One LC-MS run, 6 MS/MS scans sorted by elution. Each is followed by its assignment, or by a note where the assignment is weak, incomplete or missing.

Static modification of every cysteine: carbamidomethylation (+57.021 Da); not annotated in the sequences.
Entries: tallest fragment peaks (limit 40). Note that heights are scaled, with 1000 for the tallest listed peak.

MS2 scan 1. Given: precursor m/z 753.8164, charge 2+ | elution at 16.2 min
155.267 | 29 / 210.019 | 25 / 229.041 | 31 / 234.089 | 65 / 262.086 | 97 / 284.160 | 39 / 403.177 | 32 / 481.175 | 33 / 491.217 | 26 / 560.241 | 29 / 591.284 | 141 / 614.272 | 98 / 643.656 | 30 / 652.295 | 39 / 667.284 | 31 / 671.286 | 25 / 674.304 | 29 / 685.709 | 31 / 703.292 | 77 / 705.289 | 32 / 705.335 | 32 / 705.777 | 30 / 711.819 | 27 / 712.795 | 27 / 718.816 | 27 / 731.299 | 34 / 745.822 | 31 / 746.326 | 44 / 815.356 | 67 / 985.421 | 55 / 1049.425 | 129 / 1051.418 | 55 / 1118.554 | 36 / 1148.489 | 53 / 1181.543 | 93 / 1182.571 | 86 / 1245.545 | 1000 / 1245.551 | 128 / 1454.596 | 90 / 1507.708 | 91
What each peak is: 234.089 (a2); 262.086 (b2); 284.160 (internal PVS); 481.175 (internal VSM[Oxidation]M[Oxidation]); 614.272 (y10-18^2+); 703.292 (y11^2+); 815.356 (y6); 985.421 (y8-64); 1049.425 (y8); 1148.489 (y9); 1181.543 (y10-64); 1245.551 (y10)
Matches: {"TCPVSM[Oxidation]M[Oxidation]YQETK": "90%"}
Modifications: oxidation on M6 and oxidation on M7 | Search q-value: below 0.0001

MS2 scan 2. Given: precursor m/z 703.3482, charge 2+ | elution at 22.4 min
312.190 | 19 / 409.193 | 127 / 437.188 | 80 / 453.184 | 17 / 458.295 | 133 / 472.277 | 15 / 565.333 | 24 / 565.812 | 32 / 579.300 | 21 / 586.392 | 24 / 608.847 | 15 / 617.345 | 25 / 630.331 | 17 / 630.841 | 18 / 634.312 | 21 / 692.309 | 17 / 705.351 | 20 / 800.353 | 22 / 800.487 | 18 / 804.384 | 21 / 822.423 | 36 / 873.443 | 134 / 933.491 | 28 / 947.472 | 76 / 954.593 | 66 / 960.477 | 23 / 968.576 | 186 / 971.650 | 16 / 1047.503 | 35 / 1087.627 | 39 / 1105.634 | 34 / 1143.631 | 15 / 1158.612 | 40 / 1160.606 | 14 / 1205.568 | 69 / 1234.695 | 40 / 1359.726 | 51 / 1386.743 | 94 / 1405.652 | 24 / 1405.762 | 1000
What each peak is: 634.312 (y6); 705.351 (y7); 873.443 (y9); 960.477 (y10); 1047.503 (y11); 1205.568 (y13)
Matches: {"TVSASSPAASGDLSR": "90%"}
Modifications: none | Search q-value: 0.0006

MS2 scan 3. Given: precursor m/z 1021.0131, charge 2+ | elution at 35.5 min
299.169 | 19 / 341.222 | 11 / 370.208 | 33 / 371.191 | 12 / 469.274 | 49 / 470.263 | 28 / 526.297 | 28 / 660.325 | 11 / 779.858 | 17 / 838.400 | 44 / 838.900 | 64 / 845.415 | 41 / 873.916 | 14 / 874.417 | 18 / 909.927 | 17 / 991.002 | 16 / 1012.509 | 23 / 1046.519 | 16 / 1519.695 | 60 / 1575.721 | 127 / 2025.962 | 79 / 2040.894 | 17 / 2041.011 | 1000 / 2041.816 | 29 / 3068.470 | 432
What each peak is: 1012.509 (parent-17^2+); 2041.011 (parent)
Matches: {"HKGDAAIGTLELQASGTEDK": "60%", "another sequence or form": "40%"}

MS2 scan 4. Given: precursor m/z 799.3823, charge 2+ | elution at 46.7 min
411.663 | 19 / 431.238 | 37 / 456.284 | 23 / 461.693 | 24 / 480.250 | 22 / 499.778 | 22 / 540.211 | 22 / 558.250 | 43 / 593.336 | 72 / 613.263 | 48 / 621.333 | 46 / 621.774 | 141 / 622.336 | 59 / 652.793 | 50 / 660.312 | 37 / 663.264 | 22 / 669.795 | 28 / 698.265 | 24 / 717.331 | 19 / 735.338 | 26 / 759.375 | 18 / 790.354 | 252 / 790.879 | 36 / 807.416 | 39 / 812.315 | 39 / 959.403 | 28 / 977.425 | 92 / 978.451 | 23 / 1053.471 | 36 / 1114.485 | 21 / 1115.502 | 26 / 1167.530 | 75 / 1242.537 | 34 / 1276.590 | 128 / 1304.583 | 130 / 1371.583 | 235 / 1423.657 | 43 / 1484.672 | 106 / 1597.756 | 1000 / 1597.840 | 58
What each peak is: 431.238 (y3); 593.336 (a6); 613.263 (y10-17^2+); 621.333 (b6); 621.774 (y10^2+); 652.793 (b11^2+); 660.312 (y5); 717.331 (b12-18^2+); 807.416 (b7); 959.403 (y7-18); 977.425 (y7); 1053.471 (b9); 1114.485 (y8); 1167.530 (b10); 1242.537 (y10); 1276.590 (a11); 1304.583 (b11); 1371.583 (y11); 1484.672 (y12); 1597.756 (parent)
Matches: {"LLEGAHWMDNHFK": "99%"}
Modifications: none | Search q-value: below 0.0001

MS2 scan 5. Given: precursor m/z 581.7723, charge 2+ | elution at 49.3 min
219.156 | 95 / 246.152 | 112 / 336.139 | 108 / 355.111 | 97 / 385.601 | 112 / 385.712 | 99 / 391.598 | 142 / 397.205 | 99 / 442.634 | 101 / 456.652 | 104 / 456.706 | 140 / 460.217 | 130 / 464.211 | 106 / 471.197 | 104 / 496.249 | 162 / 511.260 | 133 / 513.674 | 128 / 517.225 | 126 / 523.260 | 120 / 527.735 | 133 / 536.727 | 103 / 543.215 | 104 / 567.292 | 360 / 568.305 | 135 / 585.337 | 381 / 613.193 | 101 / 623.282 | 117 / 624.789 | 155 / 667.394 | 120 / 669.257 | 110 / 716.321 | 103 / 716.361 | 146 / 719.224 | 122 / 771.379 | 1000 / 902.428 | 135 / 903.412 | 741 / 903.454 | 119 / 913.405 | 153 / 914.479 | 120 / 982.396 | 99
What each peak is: 336.139 (internal MGF); 496.249 (y4); 567.292 (y5); 771.379 (y7); 902.428 (y8); 913.405 (b8-18)
Matches: {"LM[Oxidation]MGFATYGR": "80%", "LMM[Oxidation]GFATYGR": "5%"}
The peaks do not settle the modification site.

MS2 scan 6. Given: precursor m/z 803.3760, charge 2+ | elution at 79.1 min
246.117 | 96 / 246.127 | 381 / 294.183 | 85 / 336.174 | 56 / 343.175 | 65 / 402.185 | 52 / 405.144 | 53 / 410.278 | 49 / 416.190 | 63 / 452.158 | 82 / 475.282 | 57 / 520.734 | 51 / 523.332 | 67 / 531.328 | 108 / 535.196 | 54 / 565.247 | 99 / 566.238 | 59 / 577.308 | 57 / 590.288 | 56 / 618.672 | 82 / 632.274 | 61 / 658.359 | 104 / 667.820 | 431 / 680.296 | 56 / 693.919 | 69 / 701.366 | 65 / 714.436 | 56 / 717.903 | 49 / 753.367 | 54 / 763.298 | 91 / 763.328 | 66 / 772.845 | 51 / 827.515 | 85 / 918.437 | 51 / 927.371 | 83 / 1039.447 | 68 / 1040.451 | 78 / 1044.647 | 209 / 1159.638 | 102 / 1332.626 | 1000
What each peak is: 246.127 (a2); 294.183 (y2); 343.175 (a3); 416.190 (internal PGFN); 701.366 (y5); 1332.626 (y11)
Matches: {"CLPGFNSEMYIFK": "45%", "CIPGFNSEMYIFK": "45%"}
Mass alone cannot separate the I and L versions.

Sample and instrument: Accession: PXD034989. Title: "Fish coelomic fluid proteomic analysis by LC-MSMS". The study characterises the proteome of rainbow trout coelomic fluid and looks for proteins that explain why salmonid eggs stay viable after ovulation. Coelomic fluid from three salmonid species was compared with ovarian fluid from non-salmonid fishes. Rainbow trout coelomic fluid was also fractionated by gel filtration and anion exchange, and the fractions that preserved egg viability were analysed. For digestion, trypsin was used. MS/MS acquired on timsTOF Pro.